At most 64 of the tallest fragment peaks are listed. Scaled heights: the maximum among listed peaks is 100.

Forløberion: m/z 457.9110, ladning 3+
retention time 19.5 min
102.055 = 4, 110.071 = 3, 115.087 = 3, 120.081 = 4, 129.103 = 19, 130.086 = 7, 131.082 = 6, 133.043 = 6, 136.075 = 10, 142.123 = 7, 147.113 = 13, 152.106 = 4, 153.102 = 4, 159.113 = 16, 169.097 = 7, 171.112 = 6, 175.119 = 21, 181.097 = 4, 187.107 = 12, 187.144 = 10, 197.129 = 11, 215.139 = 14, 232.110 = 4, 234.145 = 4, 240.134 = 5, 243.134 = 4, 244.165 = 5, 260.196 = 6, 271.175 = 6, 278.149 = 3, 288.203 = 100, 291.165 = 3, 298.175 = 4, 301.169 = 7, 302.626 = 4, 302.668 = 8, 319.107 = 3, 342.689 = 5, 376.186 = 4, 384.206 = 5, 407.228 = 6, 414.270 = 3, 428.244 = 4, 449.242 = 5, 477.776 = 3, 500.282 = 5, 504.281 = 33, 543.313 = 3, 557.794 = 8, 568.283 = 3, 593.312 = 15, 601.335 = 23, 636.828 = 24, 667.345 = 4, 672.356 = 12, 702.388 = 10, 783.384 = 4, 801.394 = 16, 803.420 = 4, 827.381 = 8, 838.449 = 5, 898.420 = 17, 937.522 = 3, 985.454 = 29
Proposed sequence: VSAC(cam)VAQRPDLR
Estimated probability: 0.99
Modified residues: carbamidomethylation on C4
Elemental formula: C56H98N20O18S
Calculated monoisotopic mass: 1370.7089 Da
Share of listed intensity explained: 39%
Cleavages seen: 8 of 11
Species: Echinococcus multilocularis
Interpreted peaks: 175.119 y1; 288.203 y2; 500.282 y4; 428.244 y7++; 477.776 y8++; 557.794 y9++; 593.312 y10++; 636.828 y11++; 187.107 b2; 271.175 y2-NH3; 838.449 y7-NH3; 937.522 y8-NH3; 169.097 b2-H2O; 240.134 b3-H2O; 159.113 a2; 319.107 SAC(cam) internal; 133.043 Imm-C(cam)
Apparently also in the isolation window: LTTPPPYK/2 at m/z 458.76, with 147.113 y1; 215.139 b2; 407.228 y3; 504.281 y4; 601.335 y5; 702.388 y6

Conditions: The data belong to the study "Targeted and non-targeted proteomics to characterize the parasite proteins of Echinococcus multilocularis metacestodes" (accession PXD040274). The analysed material came from Echinococcus multilocularis. Conditions of this sample: material: metacestode vesicle tissue; method: nanoLC C18, Q Exactive, data-dependent label-free. Cleaved with trypsin. The spectra were recorded with HCD fragmentation.